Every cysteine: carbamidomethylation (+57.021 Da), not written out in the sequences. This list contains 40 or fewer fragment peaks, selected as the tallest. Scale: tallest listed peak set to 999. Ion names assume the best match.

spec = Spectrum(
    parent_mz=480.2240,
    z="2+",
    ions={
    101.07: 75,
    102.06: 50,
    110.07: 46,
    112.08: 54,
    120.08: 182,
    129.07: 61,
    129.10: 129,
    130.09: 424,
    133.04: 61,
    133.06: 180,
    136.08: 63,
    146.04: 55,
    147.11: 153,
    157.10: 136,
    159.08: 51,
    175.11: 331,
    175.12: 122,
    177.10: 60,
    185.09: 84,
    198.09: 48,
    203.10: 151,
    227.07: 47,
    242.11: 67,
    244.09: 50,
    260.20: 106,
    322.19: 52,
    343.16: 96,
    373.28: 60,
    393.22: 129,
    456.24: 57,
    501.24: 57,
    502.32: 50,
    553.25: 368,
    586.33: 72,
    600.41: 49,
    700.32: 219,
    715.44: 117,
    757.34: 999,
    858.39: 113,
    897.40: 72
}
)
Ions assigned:
120.08 → Imm-F
133.04 → Imm-C(cam)
159.08 → internal TG
175.11 → a2
175.12 → y1
185.09 → b2-H2O
203.10 → b2
242.11 → b3-H2O
322.19 → y2
393.22 → y3
553.25 → y4
700.32 → y5
757.34 → y6
858.39 → y7
Best match: TTGFCAFR, probability 99%
PTMs: only the fixed ones; Formula: C42H62N12O12S; Calculated mass: 958.4331 Da; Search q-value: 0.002

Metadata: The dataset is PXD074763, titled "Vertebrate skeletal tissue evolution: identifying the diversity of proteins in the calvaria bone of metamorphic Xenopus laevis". The sample material stems from Xenopus laevis. Sample details: material: calvaria bone (frontoparietal); time: stage NF60 (metamorphic tadpole). Protease used: trypsin. Measured on Q Exactive HF-X. Peaks come from MaxQuant's processed lists, in which most multiply charged fragments are given as 1+.